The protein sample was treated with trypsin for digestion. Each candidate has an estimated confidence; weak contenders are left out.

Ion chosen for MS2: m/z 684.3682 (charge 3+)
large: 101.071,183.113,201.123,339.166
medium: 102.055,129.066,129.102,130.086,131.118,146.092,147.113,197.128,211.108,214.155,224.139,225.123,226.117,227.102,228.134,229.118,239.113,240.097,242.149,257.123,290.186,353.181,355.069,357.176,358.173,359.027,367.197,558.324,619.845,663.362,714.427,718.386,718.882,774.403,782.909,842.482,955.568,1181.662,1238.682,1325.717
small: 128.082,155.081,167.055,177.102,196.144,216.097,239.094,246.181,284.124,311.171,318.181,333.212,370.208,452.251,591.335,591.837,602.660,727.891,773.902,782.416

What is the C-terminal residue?
It is lysine (K).

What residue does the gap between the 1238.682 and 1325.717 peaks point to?
Peak-to-peak difference 87.035; matches serine (S), residue mass 87.032.

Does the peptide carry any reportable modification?
No, none to report.

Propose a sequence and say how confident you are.
1. EVQLQQSGPELQRPGASVK (99%)

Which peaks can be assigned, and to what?
101.07 (imm Q), 201.12 (a2), 339.17 (b3-H2O), 147.11 (y1), 357.18 (b3), 211.11 (b2-H2O), 130.09 (y1-NH3), 242.15 (int. QL), 129.07 (int. GA), 619.85 (y12++), 129.10 (y1-H2O), 718.88 (y14-NH3++), 782.91 (y15-NH3++), 663.36 (y13++), 558.32 (y6), 214.16 (int. QL-CO), 1325.72 (y13), 842.48 (y8), 229.12 (b2), 228.13 (int. VQ), 1238.68 (y12), 955.57 (y9), 1181.66 (y11), 227.10 (int. PE), 714.43 (y7), 718.39 (y14-H2O++), 226.12 (int. PGA), 102.06 (a1), 257.12 (int. QQ), 370.21 (int. QLQ), 591.84 (y11++ iso1), 591.34 (y11++), 782.42 (y15-H2O++), 284.12 (int. GPE), 155.08 (int. GP), 216.10 (int. QS), 246.18 (y2), 333.21 (y3), 452.25 (b4-H2O)

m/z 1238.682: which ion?
You are looking at y12 at m/z 1238.682, which corresponds to the last 12 residues (GPELQRPGASVK), charge 1+.